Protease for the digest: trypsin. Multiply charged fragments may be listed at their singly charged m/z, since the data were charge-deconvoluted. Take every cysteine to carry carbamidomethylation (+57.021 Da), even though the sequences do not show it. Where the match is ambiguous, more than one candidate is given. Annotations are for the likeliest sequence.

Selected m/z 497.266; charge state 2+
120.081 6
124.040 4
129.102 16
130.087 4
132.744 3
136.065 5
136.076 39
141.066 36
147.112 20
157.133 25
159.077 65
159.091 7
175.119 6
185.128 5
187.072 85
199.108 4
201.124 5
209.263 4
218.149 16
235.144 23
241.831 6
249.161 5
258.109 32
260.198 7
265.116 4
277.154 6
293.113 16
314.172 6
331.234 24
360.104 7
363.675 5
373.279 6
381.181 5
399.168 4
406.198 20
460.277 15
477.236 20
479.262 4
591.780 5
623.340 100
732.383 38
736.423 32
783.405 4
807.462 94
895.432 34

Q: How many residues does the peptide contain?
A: Residues: 9.

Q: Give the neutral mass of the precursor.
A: It comes to 992.517 Da, via (m/z − 1.00728) × 2.

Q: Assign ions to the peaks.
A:
- y1-H2O, 129.102
- y1-NH3, 130.087
- imm(Y), 136.076
- y1, 147.112
- int. AI-CO, 157.133
- a2, 159.077
- int. AI, 185.128
- b2, 187.072
- y2-NH3, 201.124
- y2, 218.149
- int. IY-CO, 249.161
- b3, 258.109
- int. YE-CO, 265.116
- int. IY, 277.154
- int. YE, 293.113
- int. EAI, 314.172
- y3, 331.234
- int. IYE, 406.198
- y4, 460.277
- int. EAIY, 477.236
- y5, 623.340
- y6, 736.423
- y7, 807.462

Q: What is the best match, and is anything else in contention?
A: GEAIYELAK
Reliability: very strong, 99%
Next best: none found

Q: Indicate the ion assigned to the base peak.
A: Peak m/z 623.340 -> y5: the last 5 residues (YELAK), charge 1+.

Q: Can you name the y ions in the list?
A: y1, y2, y3, y4, y5, y6 and y7.